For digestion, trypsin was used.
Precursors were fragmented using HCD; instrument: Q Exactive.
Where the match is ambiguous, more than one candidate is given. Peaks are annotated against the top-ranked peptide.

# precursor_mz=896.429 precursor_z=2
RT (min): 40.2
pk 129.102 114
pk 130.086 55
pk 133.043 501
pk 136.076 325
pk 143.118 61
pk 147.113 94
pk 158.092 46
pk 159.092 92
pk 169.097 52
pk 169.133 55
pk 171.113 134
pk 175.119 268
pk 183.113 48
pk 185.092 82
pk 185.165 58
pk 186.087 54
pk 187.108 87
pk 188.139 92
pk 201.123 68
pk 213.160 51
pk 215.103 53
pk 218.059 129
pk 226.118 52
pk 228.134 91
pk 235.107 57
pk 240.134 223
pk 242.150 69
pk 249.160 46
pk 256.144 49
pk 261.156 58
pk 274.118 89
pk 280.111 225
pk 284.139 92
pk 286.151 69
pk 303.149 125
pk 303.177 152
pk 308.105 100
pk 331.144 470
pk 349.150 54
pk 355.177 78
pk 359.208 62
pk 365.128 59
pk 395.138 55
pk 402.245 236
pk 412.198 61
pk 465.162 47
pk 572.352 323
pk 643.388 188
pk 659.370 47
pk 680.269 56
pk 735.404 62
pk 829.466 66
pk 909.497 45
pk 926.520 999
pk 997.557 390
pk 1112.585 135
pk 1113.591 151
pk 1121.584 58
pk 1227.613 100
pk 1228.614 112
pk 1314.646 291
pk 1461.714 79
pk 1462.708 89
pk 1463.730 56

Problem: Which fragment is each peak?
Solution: 175.12 = y1 +R | 303.18 = y2 +Q | 402.25 = y3 +V | 572.35 = y5 +GI | 643.39 = y6 +A | 829.47 = y7 +W | 926.52 = y8 +P | 997.56 = y9 +A | 1112.59 = y10 +D | 1227.61 = y11 +D | 1314.65 = y12 +S | 1461.71 = y13 +F | 171.11 = b2 +LG | 331.14 = b3 +C(+57.02) | 680.27 = b6 +FSD | 158.09 = y1-17 | 286.15 = y2-17 | 909.50 = y8-17 | 143.12 = a2 | 303.15 = a3 | 169.10 = internal AP | 185.17 = internal IV-28 | 213.16 = internal IV | 218.06 = internal GC(+57.02) | 228.13 = internal VQ | 235.11 = internal FS | 242.15 = internal AGI | 256.14 = internal PW-28 | 280.11 = internal C(+57.02)F-28 | 284.14 = internal PW | 308.11 = internal C(+57.02)F | 355.18 = internal APW | 365.13 = internal GC(+57.02)F | 395.14 = internal C(+57.02)FS | 412.20 = internal PWAG | 465.16 = internal FSDD | 133.04 = immonium C(cam) | 159.09 = immonium W | 1113.59 = y10+i | 1228.61 = y11+i | 1462.71 = y13+i

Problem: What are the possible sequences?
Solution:
* LGC(+57.02)FSDDAPWAGIVQR [99%]

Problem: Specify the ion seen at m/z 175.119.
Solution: m/z 175.119: y1, the last residue (R), charge 1+.

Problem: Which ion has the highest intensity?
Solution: Identity of m/z 926.520: y8 - the last 8 residues (PWAGIVQR), charge 1+.

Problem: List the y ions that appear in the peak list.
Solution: y1, y2, y3, y5, y6, y7, y8, y9, y10, y11, y12 and y13.

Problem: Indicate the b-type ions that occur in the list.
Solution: b2, b3 and b6.